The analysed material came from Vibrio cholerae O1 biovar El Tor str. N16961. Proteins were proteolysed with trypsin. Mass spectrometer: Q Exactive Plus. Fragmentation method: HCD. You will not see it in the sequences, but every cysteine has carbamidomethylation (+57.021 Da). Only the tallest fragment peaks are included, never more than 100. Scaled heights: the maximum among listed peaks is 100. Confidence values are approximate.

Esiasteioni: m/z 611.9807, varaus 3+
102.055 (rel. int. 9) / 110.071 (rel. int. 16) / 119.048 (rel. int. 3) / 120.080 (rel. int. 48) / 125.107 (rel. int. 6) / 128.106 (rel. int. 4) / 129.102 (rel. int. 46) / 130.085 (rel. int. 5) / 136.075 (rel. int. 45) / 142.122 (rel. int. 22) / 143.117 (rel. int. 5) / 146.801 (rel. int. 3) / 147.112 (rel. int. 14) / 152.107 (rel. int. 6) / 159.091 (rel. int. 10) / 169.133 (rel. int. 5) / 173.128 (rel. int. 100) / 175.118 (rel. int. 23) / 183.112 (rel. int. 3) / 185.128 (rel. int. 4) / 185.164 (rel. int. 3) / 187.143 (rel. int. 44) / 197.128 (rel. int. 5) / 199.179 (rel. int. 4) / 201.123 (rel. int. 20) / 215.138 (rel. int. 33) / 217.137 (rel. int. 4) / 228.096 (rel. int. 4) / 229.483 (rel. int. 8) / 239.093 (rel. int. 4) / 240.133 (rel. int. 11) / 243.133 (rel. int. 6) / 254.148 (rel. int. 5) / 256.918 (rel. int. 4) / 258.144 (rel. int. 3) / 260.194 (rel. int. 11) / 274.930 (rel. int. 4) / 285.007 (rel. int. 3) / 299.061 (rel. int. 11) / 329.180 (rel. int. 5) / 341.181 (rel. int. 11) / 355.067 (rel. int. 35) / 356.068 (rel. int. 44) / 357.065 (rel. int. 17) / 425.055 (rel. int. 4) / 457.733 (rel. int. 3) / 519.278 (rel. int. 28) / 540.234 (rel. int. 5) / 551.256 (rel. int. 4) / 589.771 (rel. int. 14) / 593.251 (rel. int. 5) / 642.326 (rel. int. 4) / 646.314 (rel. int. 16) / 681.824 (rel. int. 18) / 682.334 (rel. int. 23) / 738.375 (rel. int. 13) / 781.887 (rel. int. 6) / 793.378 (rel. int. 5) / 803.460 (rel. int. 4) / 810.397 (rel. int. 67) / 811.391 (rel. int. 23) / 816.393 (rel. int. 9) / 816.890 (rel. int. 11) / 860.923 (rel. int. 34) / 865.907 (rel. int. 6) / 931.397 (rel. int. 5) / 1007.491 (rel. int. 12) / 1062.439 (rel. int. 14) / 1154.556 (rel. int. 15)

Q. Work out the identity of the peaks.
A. 175.118 = y1 +R, 519.278 = y4 +GMR, 540.234 = y10++, 589.771 = y11++ +V, 646.314 = y12++ +I, 681.824 = y13++ +A, 738.375 = y14++ +L, 781.887 = y15++ +S, 810.397 = y16++ +G, 860.923 = y17++ +T, 215.138 = b2 +LT, 931.397 = y9-NH3, 1062.439 = y10-NH3, 197.128 = b2-H2O, 254.148 = b3-H2O, 341.181 = b4-H2O, 187.143 = a2, 240.133 = internal-GSL-H2O, 258.144 = internal-GSL, 329.180 = internal-GSLA, 102.055 = Imm-E

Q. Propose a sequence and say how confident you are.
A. {"LTGSLAIVMGAEGDGMRR": 0.99}